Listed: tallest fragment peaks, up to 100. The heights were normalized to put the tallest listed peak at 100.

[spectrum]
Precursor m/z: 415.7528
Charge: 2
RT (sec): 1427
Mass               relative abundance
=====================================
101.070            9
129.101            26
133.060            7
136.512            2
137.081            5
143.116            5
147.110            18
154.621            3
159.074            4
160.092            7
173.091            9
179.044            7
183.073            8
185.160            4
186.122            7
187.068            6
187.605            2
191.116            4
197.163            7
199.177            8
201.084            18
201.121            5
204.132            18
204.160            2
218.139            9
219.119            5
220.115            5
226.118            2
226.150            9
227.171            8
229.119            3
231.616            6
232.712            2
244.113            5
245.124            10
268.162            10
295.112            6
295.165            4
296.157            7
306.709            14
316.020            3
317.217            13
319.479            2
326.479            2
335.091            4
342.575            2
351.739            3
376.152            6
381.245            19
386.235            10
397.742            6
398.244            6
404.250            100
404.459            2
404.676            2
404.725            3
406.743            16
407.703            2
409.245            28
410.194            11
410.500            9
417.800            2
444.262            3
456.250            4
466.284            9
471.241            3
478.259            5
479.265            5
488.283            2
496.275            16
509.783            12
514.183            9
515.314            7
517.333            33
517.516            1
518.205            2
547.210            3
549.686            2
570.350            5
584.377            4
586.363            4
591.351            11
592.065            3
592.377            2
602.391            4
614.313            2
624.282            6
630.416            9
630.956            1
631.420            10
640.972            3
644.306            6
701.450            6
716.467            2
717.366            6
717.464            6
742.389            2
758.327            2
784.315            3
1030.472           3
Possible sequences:
- EALLSIGK (confident, 99%)
Modifications: none; Calculated mass: 829.4909 Da; Bonds covered: 7 of 7; Protein's organism: Homo sapiens; Precursor neutral mass: 829.491 Da; Residues the ladder does not order: none
What each peak is: 129.101 (y1-H2O); 147.110 (y1); 173.091 (a2); 183.073 (b2-H2O); 186.122 (y2-H2O); 201.084 (b2); 201.121 (internal-LS); 204.132 (y2); 296.157 (b3-H2O); 306.709 (y6-H2O++); 317.217 (y3); 386.235 (y4-H2O); 404.250 (y4); 406.743 (p-H2O++); 409.245 (b4-H2O); 496.275 (b5-H2O); 517.333 (y5); 630.416 (y6); 701.450 (y7)

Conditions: The sample derives from Homo sapiens. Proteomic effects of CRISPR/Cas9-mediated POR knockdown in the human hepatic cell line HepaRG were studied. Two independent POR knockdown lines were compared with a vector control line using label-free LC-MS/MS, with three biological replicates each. The sample: strain: HepaRG; material: differentiated HepaRG cells. Cleavage enzyme: trypsin. Instrument | 6550 iFunnel Q-TOF LC/MS.